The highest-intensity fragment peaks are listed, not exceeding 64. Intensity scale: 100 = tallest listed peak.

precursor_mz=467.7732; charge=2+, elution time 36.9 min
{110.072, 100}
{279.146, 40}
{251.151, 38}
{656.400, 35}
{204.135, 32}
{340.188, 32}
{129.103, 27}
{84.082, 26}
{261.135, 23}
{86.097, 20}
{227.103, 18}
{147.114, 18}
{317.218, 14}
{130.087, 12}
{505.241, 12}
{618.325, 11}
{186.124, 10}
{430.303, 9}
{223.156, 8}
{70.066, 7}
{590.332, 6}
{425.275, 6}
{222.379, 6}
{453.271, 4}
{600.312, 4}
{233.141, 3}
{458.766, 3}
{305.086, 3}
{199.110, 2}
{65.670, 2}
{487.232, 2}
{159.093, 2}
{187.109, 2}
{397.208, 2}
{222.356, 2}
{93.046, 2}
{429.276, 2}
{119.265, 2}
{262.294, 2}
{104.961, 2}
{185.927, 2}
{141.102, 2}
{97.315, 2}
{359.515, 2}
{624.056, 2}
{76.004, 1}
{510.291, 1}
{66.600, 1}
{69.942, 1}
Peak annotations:
| m/z | ion |
|---|---|
| 110.072 | immonium H |
| 279.146 | b2 |
| 251.151 | a2 |
| 656.400 | y6 |
| 204.135 | y2 |
| 340.188 | int. PEL |
| 129.103 | y1-H2O |
| 84.082 | immonium K-NH3 |
| 261.135 | b2-H2O |
| 86.097 | immonium L/I |
| 227.103 | int. PE |
| 147.114 | y1 |
| 317.218 | y3 |
| 130.087 | y1-NH3 |
| 505.241 | b4 |
| 618.325 | b5 |
| 186.124 | y2-H2O |
| 430.303 | y4 |
| 70.066 | immonium P |
| 590.332 | a5 |
| 453.271 | int. PELL |
| 600.312 | b5-H2O |
| 458.766 | parent-H2O 2+ |
| 199.110 | int. PE-CO |
| 487.232 | b4-H2O |
| 187.109 | y2-NH3 |
| 510.291 | int. PELLG |
Putative peptide: [Formyl]-LHPELLGK
Confidence in the match: strong
Other candidates: none found
Theoretical neutral mass: 933.5284 Da
Explained intensity: 90%

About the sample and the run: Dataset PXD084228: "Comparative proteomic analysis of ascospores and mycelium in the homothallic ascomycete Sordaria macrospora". The sample derives from Sordaria macrospora. Sample conditions: genotype: wild type; medium: SWG medium. Protein cleavage by trypsin. The measurements used Q Exactive HF as the mass spectrometer and HCD for fragmentation.